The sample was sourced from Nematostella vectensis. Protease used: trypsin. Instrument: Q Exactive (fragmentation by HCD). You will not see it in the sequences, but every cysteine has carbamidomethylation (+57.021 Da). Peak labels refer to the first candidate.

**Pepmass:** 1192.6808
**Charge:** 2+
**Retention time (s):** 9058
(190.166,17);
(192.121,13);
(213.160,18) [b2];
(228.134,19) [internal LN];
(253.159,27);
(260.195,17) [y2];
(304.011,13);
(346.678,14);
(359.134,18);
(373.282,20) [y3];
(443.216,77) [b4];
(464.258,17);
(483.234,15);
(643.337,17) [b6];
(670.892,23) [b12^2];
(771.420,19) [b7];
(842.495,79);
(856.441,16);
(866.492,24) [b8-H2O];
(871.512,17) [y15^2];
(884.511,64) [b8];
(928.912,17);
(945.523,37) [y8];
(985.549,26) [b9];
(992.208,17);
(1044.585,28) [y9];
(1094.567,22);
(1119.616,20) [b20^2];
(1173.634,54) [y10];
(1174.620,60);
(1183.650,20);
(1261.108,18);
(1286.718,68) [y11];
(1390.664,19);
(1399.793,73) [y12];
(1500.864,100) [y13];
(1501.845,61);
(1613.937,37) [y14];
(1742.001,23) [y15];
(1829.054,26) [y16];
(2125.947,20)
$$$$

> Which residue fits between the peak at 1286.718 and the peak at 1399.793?
With a residue mass of 113.084, leucine or isoleucine (L/I) matches the gap of 113.075.

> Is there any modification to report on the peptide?
No.

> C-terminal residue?
It is lysine (K).

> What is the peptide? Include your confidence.
IVDDISKLTLLEVSELNELLK
Probability: 99%

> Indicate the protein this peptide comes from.
Large ribosomal subunit protein bL12m (NEMVEDRAFT_v1g123898, A7SMP9), residues 23 to 43.